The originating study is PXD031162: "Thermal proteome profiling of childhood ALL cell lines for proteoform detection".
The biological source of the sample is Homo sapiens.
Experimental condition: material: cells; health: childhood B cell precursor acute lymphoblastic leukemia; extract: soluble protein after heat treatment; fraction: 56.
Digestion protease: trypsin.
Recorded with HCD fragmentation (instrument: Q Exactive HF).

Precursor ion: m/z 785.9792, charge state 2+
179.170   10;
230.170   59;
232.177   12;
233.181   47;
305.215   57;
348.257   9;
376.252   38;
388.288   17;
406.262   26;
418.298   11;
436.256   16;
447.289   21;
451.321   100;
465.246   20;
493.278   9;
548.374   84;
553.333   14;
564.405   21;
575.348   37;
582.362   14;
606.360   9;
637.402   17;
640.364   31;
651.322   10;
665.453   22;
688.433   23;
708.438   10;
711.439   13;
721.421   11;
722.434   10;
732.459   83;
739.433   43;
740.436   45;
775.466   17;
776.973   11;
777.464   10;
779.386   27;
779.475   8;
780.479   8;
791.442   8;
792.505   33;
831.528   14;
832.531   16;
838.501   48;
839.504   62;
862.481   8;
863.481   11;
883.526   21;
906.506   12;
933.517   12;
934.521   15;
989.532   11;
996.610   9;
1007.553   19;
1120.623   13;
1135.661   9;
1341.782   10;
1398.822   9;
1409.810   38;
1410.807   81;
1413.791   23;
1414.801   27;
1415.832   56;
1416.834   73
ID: (+304.21)-AAQLSMTLK(+304.21)
Chance of being right: 99%
Mass error: +1.8 ppm
Share of listed intensity explained: 26%
Protein match: E3 ubiquitin-protein transferase MAEA (MAEA, Q7L5Y9)
Peak assignments:
179.170   10 = n/a;
230.170   59 = n/a;
232.177   12 = n/a;
233.181   47 = n/a;
305.215   57 = cleaved tag;
348.257   9 = a1;
376.252   38 = b1;
388.288   17 = n/a;
406.262   26 = n/a;
418.298   11 = n/a;
436.256   16 = n/a;
447.289   21 = b2;
451.321   100 = y1;
465.246   20 = n/a;
493.278   9 = n/a;
548.374   84 = n/a;
553.333   14 = n/a;
564.405   21 = y2;
575.348   37 = b3;
582.362   14 = n/a;
606.360   9 = n/a;
637.402   17 = n/a;
640.364   31 = n/a;
651.322   10 = n/a;
665.453   22 = y3;
688.433   23 = b4;
708.438   10 = n/a;
711.439   13 = n/a;
721.421   11 = n/a;
722.434   10 = n/a;
732.459   83 = n/a;
739.433   43 = n/a;
740.436   45 = n/a;
775.466   17 = b5;
776.973   11 = p-H2O 2+;
777.464   10 = p-NH3 2+;
779.386   27 = n/a;
779.475   8 = n/a;
780.479   8 = n/a;
791.442   8 = n/a;
792.505   33 = n/a;
831.528   14 = n/a;
832.531   16 = n/a;
838.501   48 = n/a;
839.504   62 = n/a;
862.481   8 = n/a;
863.481   11 = n/a;
883.526   21 = y5;
906.506   12 = b6;
933.517   12 = n/a;
934.521   15 = n/a;
989.532   11 = n/a;
996.610   9 = y6;
1007.553   19 = b7;
1120.623   13 = n/a;
1135.661   9 = n/a;
1341.782   10 = n/a;
1398.822   9 = n/a;
1409.810   38 = n/a;
1410.807   81 = n/a;
1413.791   23 = n/a;
1414.801   27 = n/a;
1415.832   56 = n/a;
1416.834   73 = n/a